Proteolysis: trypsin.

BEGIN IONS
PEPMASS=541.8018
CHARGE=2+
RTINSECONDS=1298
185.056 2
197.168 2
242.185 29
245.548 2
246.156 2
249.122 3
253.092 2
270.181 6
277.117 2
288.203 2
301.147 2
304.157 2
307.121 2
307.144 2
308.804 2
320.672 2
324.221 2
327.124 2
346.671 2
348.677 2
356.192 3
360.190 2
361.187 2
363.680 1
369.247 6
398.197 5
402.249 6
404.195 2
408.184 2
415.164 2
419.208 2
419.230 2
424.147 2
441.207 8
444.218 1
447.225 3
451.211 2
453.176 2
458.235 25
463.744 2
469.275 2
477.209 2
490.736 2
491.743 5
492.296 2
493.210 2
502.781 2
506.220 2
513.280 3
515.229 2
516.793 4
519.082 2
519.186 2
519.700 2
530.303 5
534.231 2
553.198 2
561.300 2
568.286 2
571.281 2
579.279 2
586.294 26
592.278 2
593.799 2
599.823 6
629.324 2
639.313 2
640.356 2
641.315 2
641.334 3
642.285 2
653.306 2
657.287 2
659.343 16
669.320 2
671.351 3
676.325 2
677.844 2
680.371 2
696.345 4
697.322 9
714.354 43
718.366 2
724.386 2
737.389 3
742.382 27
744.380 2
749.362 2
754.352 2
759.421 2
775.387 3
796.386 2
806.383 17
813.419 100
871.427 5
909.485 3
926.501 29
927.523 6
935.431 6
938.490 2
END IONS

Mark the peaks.
813.419: y7 | 714.354: y6 | 926.501: y8 | 242.185: a2 | 586.294: y5 | 458.235: y4 | 697.322: y6-NH3 | 441.207: y4-NH3 | 369.247: b3 | 270.181: b2 | 696.345: y6-H2O | 356.192: VQQ internal | 909.485: y8-NH3 | 796.386: y7-NH3 | 469.275: IVQQ internal | 361.187: y3 | 568.286: y5-H2O | 304.157: y2 | 348.677: y6-H2O^2

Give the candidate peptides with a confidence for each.
(+57.02)-VIVQQPGER (strong, 85%)

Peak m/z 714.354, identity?
Peak at m/z 714.354, assigned y6: the last 6 residues (QQPGER), charge 1+.

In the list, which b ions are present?
b2 and b3.

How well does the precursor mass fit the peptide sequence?
Theoretical m/z = 541.8013, thus error = +1.0 ppm.

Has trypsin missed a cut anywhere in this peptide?
No.